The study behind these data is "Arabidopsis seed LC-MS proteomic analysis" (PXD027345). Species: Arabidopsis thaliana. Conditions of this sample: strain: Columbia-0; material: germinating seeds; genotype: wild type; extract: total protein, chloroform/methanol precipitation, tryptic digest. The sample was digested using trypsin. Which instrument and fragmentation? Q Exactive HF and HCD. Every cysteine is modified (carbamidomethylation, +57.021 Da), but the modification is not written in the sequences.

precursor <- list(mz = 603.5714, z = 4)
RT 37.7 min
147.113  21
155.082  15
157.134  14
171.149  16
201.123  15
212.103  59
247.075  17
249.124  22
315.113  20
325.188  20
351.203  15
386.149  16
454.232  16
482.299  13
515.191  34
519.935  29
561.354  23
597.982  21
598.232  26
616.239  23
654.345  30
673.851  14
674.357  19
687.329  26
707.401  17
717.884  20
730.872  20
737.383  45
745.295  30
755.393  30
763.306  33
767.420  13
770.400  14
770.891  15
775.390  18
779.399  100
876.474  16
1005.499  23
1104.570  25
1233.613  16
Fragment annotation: 147.113 = y1+ | 155.082 = b2+ | 201.123 = int TV | 212.103 = int PN | 325.188 = int PNL | 351.203 = b4-H2O+ | 454.232 = int PNLE | 482.299 = b5+ | 519.935 = y13+++ | 654.345 = b7+ | 673.851 = y11++ | 674.357 = y5+ | 730.872 = y12++ | 737.383 = b8-H2O+ | 755.393 = b8+ | 770.400 = y13-H2O++ | 770.891 = y13-NH3++ | 779.399 = y13++ | 1005.499 = y8+ | 1104.570 = y9+ | 1233.613 = y10+
Match: PGITLGDTVPNLEVETTHDKFK
Match confidence: very high, 99%
Theoretical neutral mass: 2410.2380 Da